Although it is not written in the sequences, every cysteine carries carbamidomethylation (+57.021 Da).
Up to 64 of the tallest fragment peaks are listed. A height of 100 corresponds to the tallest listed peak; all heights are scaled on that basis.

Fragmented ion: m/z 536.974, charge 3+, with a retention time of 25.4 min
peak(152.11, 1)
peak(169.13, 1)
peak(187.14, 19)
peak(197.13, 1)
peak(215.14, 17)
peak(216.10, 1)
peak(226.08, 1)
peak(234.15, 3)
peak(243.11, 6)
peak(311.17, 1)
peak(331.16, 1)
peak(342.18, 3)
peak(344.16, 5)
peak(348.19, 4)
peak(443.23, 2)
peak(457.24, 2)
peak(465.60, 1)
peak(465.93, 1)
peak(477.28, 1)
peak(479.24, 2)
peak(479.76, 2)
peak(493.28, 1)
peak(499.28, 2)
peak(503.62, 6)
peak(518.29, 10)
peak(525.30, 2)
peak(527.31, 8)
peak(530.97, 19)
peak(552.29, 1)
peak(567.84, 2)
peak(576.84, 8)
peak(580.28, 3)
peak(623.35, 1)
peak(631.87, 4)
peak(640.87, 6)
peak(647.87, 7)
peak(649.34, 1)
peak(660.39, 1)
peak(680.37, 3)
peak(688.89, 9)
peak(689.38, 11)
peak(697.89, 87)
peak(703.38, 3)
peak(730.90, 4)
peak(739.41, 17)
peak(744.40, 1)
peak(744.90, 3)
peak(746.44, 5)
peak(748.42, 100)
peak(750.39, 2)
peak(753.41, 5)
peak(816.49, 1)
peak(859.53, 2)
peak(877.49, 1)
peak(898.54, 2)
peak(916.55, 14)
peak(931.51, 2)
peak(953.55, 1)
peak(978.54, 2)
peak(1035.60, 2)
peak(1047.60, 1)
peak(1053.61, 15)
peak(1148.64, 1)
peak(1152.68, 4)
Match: LTPYTVVLHGPAGVGK - low
Precursor neutral mass: 1607.900 Da
Annotation:
  748.42 y15++
  697.89 y14++
  187.14 a2+
  530.97 parent-H2O+++
  215.14 b2+
  739.41 y15-H2O++
  689.38 y14-NH3++
  688.89 y14-H2O++
  499.28 y15+++
  567.84 y12++
  457.24 b4-H2O+
  197.13 b2-H2O+
  152.11 y3++
  465.93 y14+++ iso1
  465.60 y14+++

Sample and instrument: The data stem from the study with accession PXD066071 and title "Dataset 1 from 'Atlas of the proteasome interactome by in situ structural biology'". Species of origin: Homo sapiens. Experimental condition: treatment: in situ SDA crosslinking with UV; fraction: SEC fraction 10. Proteolysis was carried out with trypsin. Instrument = Orbitrap Eclipse.